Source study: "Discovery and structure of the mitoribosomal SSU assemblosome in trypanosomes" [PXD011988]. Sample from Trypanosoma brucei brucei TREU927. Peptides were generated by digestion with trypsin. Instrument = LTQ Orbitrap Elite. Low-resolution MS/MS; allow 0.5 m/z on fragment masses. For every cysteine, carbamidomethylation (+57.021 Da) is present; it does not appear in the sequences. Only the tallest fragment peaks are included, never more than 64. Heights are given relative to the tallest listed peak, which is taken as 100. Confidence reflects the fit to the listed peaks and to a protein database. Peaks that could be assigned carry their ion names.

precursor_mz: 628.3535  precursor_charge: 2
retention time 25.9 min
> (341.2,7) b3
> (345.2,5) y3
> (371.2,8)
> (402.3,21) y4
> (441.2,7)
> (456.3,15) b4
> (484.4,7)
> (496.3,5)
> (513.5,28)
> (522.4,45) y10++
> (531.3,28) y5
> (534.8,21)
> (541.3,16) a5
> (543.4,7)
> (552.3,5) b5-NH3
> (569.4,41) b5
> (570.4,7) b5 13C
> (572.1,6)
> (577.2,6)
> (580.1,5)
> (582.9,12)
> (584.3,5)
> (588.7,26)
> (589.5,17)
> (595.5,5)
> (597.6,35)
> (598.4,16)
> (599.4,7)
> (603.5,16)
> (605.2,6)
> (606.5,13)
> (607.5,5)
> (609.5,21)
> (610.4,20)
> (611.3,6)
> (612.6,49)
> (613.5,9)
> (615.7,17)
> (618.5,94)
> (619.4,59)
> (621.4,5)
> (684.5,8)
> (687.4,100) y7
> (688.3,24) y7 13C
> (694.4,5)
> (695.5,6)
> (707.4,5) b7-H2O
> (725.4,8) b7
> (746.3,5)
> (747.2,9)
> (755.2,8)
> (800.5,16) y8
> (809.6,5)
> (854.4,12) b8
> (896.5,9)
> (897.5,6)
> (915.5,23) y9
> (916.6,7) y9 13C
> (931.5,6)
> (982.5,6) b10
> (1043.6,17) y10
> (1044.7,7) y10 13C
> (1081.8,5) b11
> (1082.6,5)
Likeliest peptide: LVQDIGVEGAVR
Posterior probability: 0.99
Elemental formula: C54H94N16O18 | Share of listed intensity explained: 41% | Backbone bonds with an ion: 9 of 11 | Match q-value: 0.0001 | Source protein: G domain-containing protein (Tb08.26A17.870, Q57XB3) | Precursor neutral mass: 1254.692 Da | Order not shown by the fragments: L1-V2, G6-V7